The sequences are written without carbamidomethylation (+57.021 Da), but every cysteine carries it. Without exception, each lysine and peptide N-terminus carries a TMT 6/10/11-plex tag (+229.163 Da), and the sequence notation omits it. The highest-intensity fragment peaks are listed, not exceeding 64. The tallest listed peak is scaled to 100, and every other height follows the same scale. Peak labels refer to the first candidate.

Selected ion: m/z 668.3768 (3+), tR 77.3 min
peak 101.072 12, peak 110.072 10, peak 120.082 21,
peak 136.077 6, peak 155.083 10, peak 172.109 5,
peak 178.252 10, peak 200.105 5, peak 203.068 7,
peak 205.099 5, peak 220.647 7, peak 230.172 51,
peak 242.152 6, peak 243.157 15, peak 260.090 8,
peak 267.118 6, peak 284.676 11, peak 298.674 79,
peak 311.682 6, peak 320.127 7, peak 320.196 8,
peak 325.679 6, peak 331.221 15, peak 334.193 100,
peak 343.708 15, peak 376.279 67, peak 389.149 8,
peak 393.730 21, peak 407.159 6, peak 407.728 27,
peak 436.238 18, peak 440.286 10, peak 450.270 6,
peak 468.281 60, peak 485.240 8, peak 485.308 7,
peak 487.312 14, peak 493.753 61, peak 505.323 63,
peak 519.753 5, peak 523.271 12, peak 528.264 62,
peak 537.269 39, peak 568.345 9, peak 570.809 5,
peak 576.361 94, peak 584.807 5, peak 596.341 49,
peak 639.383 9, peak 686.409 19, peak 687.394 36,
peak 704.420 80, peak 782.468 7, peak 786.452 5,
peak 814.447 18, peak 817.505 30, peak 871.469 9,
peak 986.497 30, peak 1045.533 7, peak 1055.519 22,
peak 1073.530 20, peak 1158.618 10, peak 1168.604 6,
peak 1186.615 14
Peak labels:
- 376.279: y1
- 505.323: y2
- 576.361: y3
- 704.420: y4
- 817.505: y5
- 331.221: b1
- 468.281: b2
- 596.341: b3
- 298.674: b3++
- 334.193: b4++
- 814.447: b5
- 407.728: b5++
- 871.469: b6
- 436.238: b6++
- 986.497: b7
- 493.753: b7++
- 1073.530: b8
- 537.269: b8++
- 1186.615: b9
- 487.312: y2-H2O
- 686.409: y4-H2O
- 687.394: y4-NH3
- 343.708: y4-H2O++
- 450.270: b2-H2O
- 325.679: b4-NH3++
- 485.240: b7-NH3++
- 1055.519: b8-H2O
- 528.264: b8-H2O++
- 1168.604: b9-H2O
- 584.807: b9-H2O++
- 440.286: a2
- 568.345: a3
- 786.452: a5
- 1045.533: a8
- 1158.618: a9
- 172.109: int. QA-CO
- 200.105: int. QA
- 203.068: int. DS
- 205.099: int. FG
- 242.152: int. IQ
- 260.090: int. GDS
- 320.127: int. FGD
- 407.159: int. FGDS
- 101.072: Imm-Q
- 110.072: Imm-H
- 120.082: Imm-F
- 230.172: intact tag
Peptide matches:
1) THQAFGDSLIQAEK, secure
Mods: only the fixed ones | Calculated mass: 2002.0889 Da | Error: +9.8 ppm | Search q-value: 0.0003 | Protein's organism: Desulfitobacterium hafniense | Measured neutral mass: 2002.109 Da | Stretches of unproven order: none

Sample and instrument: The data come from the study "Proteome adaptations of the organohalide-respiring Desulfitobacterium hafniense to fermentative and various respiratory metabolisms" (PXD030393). Biological source: Desulfitobacterium hafniense DCB-2. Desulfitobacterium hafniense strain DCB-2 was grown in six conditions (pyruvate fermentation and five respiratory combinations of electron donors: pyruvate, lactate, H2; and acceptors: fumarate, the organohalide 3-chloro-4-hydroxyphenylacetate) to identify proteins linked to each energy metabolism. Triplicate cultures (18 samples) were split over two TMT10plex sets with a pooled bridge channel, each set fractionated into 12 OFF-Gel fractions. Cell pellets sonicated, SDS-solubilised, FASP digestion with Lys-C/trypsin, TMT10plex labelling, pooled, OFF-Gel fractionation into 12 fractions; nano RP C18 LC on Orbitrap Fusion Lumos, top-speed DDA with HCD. Conditions of this sample: strain: DCB-2; material: cells; extract: OFF-Gel peptide fraction; fraction: 05. The protease used was trypsin. The instrument was Orbitrap Fusion Lumos, and the fragmentation method was HCD.